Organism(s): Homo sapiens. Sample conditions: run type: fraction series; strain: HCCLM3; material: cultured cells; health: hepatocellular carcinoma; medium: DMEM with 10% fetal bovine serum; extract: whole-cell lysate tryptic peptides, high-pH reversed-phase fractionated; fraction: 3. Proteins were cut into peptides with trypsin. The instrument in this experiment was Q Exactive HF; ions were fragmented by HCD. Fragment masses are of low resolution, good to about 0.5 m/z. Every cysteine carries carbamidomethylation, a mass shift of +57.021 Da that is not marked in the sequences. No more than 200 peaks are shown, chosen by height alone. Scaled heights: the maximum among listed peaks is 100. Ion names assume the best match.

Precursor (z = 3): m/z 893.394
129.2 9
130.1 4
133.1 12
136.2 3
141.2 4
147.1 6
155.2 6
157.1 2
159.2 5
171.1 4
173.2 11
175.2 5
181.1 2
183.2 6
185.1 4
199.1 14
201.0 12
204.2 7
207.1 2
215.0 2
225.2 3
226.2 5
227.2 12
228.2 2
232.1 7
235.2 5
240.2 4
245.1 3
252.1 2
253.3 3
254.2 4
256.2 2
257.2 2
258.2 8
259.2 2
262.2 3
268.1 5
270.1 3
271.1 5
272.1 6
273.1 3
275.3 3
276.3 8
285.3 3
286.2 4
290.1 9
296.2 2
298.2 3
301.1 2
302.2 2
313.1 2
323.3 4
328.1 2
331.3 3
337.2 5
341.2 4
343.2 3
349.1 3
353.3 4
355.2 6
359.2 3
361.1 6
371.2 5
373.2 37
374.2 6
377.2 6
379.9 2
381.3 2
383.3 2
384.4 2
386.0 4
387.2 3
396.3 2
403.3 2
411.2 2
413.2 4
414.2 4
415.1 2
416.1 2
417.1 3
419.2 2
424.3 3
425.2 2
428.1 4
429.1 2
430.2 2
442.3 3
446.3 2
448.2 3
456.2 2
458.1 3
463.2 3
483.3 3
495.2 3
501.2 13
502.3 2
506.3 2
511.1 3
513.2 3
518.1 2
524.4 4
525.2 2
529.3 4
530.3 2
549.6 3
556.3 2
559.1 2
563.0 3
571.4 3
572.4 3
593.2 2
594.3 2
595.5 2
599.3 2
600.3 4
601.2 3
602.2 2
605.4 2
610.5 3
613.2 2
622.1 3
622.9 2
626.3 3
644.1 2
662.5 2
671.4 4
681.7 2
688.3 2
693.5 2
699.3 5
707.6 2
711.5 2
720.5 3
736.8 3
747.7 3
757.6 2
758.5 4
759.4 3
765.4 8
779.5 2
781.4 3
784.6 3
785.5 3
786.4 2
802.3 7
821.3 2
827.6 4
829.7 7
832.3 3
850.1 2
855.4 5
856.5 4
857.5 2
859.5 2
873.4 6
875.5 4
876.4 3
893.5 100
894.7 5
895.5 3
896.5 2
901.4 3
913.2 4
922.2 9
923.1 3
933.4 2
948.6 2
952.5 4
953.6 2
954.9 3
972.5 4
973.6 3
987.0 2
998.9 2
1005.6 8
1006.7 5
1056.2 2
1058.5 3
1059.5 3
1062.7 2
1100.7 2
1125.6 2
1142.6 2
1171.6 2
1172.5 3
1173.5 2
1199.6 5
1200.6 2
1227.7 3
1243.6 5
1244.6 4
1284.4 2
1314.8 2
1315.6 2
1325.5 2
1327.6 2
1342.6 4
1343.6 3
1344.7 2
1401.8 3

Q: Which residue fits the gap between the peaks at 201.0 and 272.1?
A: Gap: 71.1 | Match: alanine (A) | Residue mass: 71.0

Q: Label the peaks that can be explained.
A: y3 at 373.2; y4 at 501.2; b2 at 201.0; a2 at 173.2; y16++ at 922.2; y2 at 276.3; y1 at 147.1; y3 iso1 at 374.2; y3-H2O at 355.2; y15++ at 873.4; b3 at 272.1; y10 at 1199.6; immonium W at 159.2; y6 at 671.4; y17++ at 972.5; y4-H2O at 483.3; y7 at 785.5; y12 at 1401.8; immonium Y at 136.2; y19++ at 1059.5; y4 iso1 at 502.3; b9 at 933.4; y10 iso1 at 1200.6; y8 at 948.6

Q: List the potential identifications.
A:
  EAACESSTPSWASDHNYNAVKPEK 0.99

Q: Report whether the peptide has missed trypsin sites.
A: The peptide contains none.

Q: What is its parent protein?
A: Death-inducer obliterator 1 (DIDO1, Q9BTC0), residues 495 to 518.

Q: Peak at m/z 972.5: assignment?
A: m/z 972.5, ion y17++, the last 17 residues (TPSWASDHNYNAVKPEK), charge 2+.

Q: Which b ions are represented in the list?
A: b2, b3 and b9.